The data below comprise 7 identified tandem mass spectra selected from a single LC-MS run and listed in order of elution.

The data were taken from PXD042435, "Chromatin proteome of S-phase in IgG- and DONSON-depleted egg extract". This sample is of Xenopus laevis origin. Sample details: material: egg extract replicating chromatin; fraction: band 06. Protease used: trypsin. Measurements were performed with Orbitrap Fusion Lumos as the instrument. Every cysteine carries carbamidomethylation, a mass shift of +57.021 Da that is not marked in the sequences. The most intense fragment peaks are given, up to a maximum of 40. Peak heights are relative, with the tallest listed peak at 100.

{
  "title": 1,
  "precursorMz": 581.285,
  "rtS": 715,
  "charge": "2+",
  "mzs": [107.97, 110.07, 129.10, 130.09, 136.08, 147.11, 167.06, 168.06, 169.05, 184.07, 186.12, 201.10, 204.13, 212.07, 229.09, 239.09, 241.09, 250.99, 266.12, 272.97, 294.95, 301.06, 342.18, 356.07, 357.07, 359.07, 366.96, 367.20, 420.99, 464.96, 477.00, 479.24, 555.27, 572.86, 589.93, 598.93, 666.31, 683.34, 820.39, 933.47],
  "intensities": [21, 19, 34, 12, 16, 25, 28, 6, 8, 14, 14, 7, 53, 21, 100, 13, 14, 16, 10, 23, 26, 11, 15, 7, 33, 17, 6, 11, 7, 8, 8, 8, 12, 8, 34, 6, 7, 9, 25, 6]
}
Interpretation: NNIHQSTYGK, 99%
Modified residues: none; Elemental formula: C49H76N16O17; Bonds covered: 7 of 9
Labelled peaks: 147.11 = y1; 204.13 = y2; 367.20 = y3; 555.27 = y5; 683.34 = y6; 820.39 = y7; 933.47 = y8; 229.09 = b2; 342.18 = b3; 479.24 = b4; 129.10 = y1-H2O; 130.09 = y1-NH3; 186.12 = y2-H2O; 666.31 = y6-NH3; 212.07 = b2-NH3; 201.10 = a2; 266.12 = HQ internal; 110.07 = Imm-H; 136.08 = Imm-Y

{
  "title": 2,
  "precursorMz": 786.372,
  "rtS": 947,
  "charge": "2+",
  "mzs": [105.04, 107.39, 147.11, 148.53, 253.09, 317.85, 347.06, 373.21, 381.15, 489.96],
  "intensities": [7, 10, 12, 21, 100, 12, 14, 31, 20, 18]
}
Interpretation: DHQTLSIQEM(ox)PEK, 90%
Modified residues: oxidation on M10; Elemental formula: C65H106N18O25S; Bonds covered: 4 of 12
Labelled peaks: 147.11 = y1; 373.21 = y3; 253.09 = b2; 381.15 = b3

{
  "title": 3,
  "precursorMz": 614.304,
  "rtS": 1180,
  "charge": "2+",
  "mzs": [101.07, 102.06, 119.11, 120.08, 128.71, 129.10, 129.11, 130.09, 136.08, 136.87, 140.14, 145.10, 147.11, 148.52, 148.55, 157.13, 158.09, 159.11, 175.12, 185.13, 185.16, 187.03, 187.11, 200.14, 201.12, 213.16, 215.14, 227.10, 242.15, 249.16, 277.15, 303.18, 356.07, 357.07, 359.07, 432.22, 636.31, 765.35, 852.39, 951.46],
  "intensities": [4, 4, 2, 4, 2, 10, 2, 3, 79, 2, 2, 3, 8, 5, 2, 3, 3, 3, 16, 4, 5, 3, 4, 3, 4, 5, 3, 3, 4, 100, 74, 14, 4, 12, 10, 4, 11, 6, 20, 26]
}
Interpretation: YLVSEGFEQR, 99%
Modified residues: none; Elemental formula: C55H82N14O18; Bonds covered: 7 of 9
Labelled peaks: 175.12 = y1; 303.18 = y2; 432.22 = y3; 636.31 = y5; 765.35 = y6; 852.39 = y7; 951.46 = y8; 277.15 = b2; 158.09 = y1-NH3; 249.16 = a2; 159.11 = VS-CO internal; 185.16 = LV-CO internal; 187.11 = VS internal; 213.16 = LV internal; 101.07 = Imm-Q; 102.06 = Imm-E; 120.08 = Imm-F; 129.11 = Imm-R; 136.08 = Imm-Y

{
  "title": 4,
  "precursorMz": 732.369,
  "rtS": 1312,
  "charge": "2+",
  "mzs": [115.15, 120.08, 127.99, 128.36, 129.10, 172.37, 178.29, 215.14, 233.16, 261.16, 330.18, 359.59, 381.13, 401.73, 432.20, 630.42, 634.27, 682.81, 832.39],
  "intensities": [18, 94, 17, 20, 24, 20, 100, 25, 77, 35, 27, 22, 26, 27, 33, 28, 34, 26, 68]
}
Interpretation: FLSANVVVSDCPR, 90%
Modified residues: only the fixed ones; Elemental formula: C63H102N18O20S; Bonds covered: 4 of 12
Labelled peaks: 432.20 = y3; 634.27 = y5; 832.39 = y7; 261.16 = b2; 330.18 = b3-H2O; 233.16 = a2; 120.08 = Imm-F

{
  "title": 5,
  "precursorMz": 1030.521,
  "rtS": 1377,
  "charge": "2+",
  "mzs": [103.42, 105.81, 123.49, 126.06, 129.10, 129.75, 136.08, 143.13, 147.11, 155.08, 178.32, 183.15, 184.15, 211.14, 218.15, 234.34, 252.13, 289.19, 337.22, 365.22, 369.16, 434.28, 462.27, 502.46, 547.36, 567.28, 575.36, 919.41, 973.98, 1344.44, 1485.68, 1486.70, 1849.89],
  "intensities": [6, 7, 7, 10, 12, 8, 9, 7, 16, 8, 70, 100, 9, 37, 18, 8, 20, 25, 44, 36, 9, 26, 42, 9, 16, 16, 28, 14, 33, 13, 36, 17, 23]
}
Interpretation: LPPGPIPGYSVTQADYDAAK, 90%
Modified residues: none; Elemental formula: C94H142N22O30; Bonds covered: 9 of 19
Labelled peaks: 147.11 = y1; 218.15 = y2; 289.19 = y3; 567.28 = y5; 1485.68 = y14; 1849.89 = y18; 973.98 = y19++; 211.14 = b2; 365.22 = b4; 462.27 = b5; 575.36 = b6; 129.10 = y1-H2O; 183.15 = a2; 337.22 = a4; 434.28 = a5; 547.36 = a6; 155.08 = PG internal; 252.13 = PPG internal; 136.08 = Imm-Y; 184.15 = a2 13C

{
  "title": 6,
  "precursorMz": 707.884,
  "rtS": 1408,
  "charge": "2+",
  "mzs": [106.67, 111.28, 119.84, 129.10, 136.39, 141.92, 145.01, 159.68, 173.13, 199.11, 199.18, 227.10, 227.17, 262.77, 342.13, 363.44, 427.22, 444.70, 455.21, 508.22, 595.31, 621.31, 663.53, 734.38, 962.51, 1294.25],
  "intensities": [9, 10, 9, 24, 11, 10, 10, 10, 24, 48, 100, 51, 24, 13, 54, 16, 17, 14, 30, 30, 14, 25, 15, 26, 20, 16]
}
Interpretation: ILPEDIIINCSK, 90%
Modified residues: only the fixed ones; Elemental formula: C62H107N15O20S; Bonds covered: 5 of 11
Labelled peaks: 508.22 = y4; 621.31 = y5; 734.38 = y6; 962.51 = y8; 227.17 = b2; 129.10 = y1-H2O; 199.18 = a2; 342.13 = PED internal; 455.21 = LPED internal

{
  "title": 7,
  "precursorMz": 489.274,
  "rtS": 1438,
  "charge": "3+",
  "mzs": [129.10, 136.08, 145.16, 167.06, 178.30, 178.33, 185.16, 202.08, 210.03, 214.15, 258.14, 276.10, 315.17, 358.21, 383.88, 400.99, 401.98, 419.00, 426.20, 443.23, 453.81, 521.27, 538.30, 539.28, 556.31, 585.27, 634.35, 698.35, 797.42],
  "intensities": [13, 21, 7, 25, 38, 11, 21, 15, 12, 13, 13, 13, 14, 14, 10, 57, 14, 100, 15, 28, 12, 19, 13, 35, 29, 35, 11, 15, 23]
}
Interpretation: QISNLLVLYM(ox)QK, 90%
Modified residues: oxidation on M10; Elemental formula: C66H112N16O19S; Bonds covered: 5 of 11
Labelled peaks: 585.27 = y4; 698.35 = y5; 797.42 = y6; 443.23 = b4; 556.31 = b5; 129.10 = y1-H2O; 258.14 = y2-NH3; 358.21 = y3-CH4SO; 521.27 = y4-CH4SO; 426.20 = b4-NH3; 538.30 = b5-H2O; 539.28 = b5-NH3; 214.15 = a2; 315.17 = ISN internal; 136.08 = Imm-Y